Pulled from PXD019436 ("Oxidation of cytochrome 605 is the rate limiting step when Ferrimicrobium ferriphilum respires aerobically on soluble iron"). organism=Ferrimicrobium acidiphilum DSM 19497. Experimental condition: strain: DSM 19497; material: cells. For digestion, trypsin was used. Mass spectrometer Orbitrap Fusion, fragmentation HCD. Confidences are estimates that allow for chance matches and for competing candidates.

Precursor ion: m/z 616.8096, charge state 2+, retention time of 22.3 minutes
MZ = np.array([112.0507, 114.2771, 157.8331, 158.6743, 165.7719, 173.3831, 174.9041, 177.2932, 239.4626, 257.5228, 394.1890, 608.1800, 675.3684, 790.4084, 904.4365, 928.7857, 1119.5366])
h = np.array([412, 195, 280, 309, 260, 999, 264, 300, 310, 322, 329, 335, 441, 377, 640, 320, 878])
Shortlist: {"LGSANDGTQLEK": "90%"}
PTMs: none | Chemical formula: C50H85N15O21 | Share of listed intensity explained: 33% | Bond coverage: 4 of 11 | Protein match: Uncharacterized protein (FEAC_09580, A0A0D8FVX7) | Species: Ferrimicrobium acidiphilum | Precursor neutral mass: 1231.605 Da | Order not shown by the fragments: G2-A4, G7-K12
Ion assignments: 675.3684 [y6], 790.4084 [y7], 904.4365 [y8], 1119.5366 [y11]